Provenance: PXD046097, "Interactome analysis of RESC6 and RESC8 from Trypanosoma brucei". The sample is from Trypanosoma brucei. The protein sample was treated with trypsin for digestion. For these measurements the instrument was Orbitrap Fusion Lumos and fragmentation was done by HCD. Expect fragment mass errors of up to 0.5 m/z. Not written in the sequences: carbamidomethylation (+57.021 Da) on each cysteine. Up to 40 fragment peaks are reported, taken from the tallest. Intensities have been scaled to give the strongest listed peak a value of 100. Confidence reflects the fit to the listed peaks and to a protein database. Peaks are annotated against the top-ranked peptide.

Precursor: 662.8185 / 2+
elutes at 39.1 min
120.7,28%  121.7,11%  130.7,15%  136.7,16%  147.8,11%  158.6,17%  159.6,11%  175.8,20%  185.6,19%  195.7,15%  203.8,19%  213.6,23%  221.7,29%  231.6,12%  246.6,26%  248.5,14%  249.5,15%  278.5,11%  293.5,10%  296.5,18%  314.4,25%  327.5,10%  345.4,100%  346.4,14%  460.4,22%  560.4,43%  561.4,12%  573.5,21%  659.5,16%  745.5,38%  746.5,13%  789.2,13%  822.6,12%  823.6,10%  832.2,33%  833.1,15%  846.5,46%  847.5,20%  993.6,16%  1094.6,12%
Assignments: y3 at 345.4, y4 at 460.4, y5 at 573.5, y7 at 745.5, y8 at 846.5, y9 at 993.6, y10 at 1094.6, y7 iso1 at 746.5, y8 iso1 at 847.5
Rank 1: ETTFTGDIDPTK, very strong, 99%
PTMs: none
Monoisotopic mass: 1323.6194 Da
Precursor mass error: +2.3 ppm
Explained intensity: 35%
Cleavages seen: 7 of 11
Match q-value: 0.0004
Source protein: Acetyl-CoA carboxylase, putative (Tb08.10K10.720, Q57YR7)
Protein positions: 653-664
Protein's organism: Trypanosoma brucei